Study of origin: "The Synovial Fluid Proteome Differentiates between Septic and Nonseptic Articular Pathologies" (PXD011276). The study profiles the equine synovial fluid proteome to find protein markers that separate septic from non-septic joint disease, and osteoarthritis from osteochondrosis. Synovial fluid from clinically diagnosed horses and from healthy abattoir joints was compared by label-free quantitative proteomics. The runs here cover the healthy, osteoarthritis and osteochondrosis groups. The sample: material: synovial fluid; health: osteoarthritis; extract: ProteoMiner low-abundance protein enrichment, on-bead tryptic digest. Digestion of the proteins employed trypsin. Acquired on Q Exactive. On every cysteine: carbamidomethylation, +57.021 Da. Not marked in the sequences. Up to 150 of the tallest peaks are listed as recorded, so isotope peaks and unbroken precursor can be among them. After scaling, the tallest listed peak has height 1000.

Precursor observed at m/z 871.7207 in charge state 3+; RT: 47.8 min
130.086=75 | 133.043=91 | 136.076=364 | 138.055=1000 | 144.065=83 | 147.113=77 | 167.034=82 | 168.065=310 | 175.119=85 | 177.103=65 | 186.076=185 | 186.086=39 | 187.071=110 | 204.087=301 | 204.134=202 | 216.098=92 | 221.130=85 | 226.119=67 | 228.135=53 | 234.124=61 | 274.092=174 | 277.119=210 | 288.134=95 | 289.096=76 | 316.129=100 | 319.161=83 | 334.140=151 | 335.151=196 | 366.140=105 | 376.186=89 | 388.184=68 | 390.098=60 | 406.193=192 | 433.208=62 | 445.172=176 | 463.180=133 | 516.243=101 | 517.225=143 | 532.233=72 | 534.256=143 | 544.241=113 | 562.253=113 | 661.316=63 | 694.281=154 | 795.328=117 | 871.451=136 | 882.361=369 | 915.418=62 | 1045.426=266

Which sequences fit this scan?
EGFEVVQGSVSSTNFYSTCQSN[Deamidated]GK - 99%

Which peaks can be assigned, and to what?
- y8, 882.361
- Y immonium, 136.076
- y9, 1045.426
- int FE, 277.119
- y2, 204.134
- y4, 406.193
- b4-H2O, 445.172
- y6, 694.281
- b3, 334.140
- y5-NH3, 517.225
- y5, 534.256
- b4, 463.180
- y7, 795.328
- b5-H2O, 544.241
- b5, 562.253
- b2, 187.071
- y5-H2O, 516.243
- b3-H2O, 316.129
- int TN, 216.098
- C(cam) immonium, 133.043
- int FEV, 376.186
- y3, 319.161
- y1, 147.113
- int CQ, 289.096
- y1-NH3, 130.086
- y4-H2O, 388.184
- b6, 661.316
- int GFEV, 433.208
- b9-H2O, 915.418
- int VQ, 228.135
- int QG, 186.086

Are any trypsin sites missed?
No.

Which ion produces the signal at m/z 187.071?
The peak at m/z 187.071 is b2: the first 2 residues (EG), charge 1+.

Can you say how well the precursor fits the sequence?
The m/z should be 871.7185 in theory, so the error is +2.5 ppm.

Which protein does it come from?
Complement C1s subcomponent (C1S, A0A9L0SXE9), residues 344 to 367.